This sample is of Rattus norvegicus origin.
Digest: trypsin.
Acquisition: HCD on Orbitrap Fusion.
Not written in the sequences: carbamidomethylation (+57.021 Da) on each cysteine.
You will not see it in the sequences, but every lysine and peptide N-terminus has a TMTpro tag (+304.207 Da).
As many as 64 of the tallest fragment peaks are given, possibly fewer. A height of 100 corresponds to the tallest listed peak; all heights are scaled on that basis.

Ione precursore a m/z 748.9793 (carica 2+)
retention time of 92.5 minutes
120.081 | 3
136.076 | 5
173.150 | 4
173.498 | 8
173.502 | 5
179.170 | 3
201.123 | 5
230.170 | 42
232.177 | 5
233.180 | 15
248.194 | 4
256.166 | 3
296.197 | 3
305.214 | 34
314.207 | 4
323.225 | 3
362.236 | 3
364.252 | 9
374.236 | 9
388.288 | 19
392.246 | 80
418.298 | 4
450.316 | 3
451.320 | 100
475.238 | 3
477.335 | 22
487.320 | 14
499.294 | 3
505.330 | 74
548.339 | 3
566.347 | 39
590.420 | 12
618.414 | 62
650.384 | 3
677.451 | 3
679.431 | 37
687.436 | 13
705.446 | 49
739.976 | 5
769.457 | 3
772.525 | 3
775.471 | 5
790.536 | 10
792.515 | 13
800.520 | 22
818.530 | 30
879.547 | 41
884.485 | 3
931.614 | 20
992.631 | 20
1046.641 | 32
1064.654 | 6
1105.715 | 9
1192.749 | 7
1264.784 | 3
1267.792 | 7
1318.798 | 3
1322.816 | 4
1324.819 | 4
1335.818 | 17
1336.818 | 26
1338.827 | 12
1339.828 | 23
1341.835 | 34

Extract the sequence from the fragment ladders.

Precursor (2+) at m/z 748.9793: neutral mass 1495.944 Da.

y-ion series, C-terminus onward, starting at 19.018 (water plus a proton):
y1 451.320: +432.302 = K(+304.21)
y2 566.347: +115.027 = D
y3 679.431: +113.084 = L/I
y4 792.515: +113.084 = L/I
y5 879.547: +87.032 = S
y6 992.631: +113.084 = L/I
y7 1105.715: +113.084 = L/I
Remainder from the last y ion to MH+: 391.24 = S with the terminal +304.21

b ions in order from the N-terminus, measured from a proton (1.007):
b1 392.246: +391.239 = S with the terminal +304.21
b2 505.330: +113.084 = L/I
b3 618.414: +113.084 = L/I
b4 705.446: +87.032 = S
b5 818.530: +113.084 = L/I
b6 931.614: +113.084 = L/I
b7 1046.641: +115.027 = D
What is left from the last b ion to MH+ less water: 432.30 = K(+304.21)

SIISLLDK matches; calculated mass 1495.947 Da. The ladders do not distinguish L from I.

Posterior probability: 99%
Peak annotations:
int IS 201.123
int IIS-H2O 296.197
cleaved tag 305.214
int IIS 314.207
a1 364.252
b1 392.246
y1 451.320
a2 477.335
b2-H2O 487.320
b2 505.330
y2-H2O 548.339
y2 566.347
a3 590.420
b3 618.414
a4 677.451
y3 679.431
b4-H2O 687.436
b4 705.446
precursor-H2O++ 739.976
a5 790.536
y4 792.515
b5-H2O 800.520
b5 818.530
y5 879.547
b6 931.614
y6 992.631
b7 1046.641
y7 1105.715